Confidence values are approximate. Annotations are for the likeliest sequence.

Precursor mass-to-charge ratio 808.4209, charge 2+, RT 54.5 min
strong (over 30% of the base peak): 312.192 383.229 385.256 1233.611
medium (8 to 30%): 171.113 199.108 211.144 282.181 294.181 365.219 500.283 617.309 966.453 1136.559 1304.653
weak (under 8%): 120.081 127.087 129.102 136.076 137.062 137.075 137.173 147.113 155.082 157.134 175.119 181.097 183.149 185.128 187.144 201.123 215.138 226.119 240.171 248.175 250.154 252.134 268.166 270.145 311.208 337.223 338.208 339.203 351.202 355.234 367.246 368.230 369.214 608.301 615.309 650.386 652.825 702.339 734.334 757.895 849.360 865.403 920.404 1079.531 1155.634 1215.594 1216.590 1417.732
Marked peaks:
175.119 → y1
385.256 → y3
500.283 → y4
615.309 → y5
702.339 → y6
865.403 → y7
966.453 → y8
1079.531 → y9
1136.559 → y10
1233.611 → y11
617.309 → y11 2+
1304.653 → y12
652.825 → y12 2+
1417.732 → y13
757.895 → y14 2+
199.108 → b2
312.192 → b3
383.229 → b4
650.386 → b7
367.246 → y3-H2O
368.230 → y3-NH3
1215.594 → y11-H2O
1216.590 → y11-NH3
608.301 → y11-H2O 2+
181.097 → b2-H2O
294.181 → b3-H2O
365.219 → b4-H2O
171.113 → a2
355.234 → a4
127.087 → int. PG-CO
155.082 → int. PG
157.134 → int. LA-CO
183.149 → int. PL-CO
185.128 → int. LA
187.144 → int. IT-CO
211.144 → int. PL
215.138 → int. IT
226.119 → int. APG
268.166 → int. PGI
282.181 → int. PLA
339.203 → int. LAPG
369.214 → int. PGIT
136.076 → immonium Y
Best match: TPLAPGITYSDDPLR
How sure: confident, 99%
Runners-up: none close
Mods: none
Elemental formula: C72H114N18O24
Observed mass: 1614.827 Da

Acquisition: Sample origin: Maribacter sp. MAR_2009_72. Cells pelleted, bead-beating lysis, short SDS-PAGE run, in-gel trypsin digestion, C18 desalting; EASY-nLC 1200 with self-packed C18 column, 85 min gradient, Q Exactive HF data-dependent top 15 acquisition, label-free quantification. The enzyme used for digestion was trypsin. Fragment spectra were generated by HCD and measured on Q Exactive HF.